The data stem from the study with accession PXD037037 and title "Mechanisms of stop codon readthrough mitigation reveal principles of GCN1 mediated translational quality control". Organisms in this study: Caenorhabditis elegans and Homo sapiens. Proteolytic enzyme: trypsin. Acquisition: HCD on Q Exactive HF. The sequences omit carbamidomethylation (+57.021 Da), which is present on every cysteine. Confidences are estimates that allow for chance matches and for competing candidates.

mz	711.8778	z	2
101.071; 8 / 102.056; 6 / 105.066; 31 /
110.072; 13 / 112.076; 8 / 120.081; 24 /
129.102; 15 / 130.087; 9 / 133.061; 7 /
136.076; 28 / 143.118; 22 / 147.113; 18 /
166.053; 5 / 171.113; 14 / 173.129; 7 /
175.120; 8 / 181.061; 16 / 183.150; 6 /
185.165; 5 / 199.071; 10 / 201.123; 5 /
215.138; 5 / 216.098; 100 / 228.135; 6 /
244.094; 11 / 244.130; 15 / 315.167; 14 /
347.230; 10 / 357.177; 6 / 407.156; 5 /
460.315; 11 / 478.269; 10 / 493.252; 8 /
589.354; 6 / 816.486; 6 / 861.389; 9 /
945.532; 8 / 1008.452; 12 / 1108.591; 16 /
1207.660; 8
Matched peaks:
- 147.113: y1 +K
- 347.230: y3 +SI
- 460.315: y4 +L
- 589.354: y5 +E
- 816.486: y7 +NL
- 945.532: y8 +E
- 1108.591: y9 +Y
- 1207.660: y10 +V
- 216.098: b2 +SQ
- 315.167: b3 +V
- 129.102: y1-H2O
- 130.087: y1-NH3
- 199.071: b2-NH3
- 173.129: internal LS-CO
- 201.123: internal LS
- 228.135: internal QV
- 244.094: internal EN
- 357.177: internal ENL
- 407.156: internal YEN
- 101.071: Q immonium
- 102.056: E immonium
- 136.076: Y immonium
Top candidate: SQVYENLELSIK, firm, 99%
Modified residues: none | Theoretical neutral mass: 1421.7402 Da | Precursor mass error: +0.6 ppm | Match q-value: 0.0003 | Protein match: Alpha-2-macroglobulin RAP C-terminal domain-containing protein (5N226, G5EF26) | Residues: 280-291 | Protein's organism: Caenorhabditis elegans | Stretches of unproven order: S1-Q2, N6-L7, S10-I11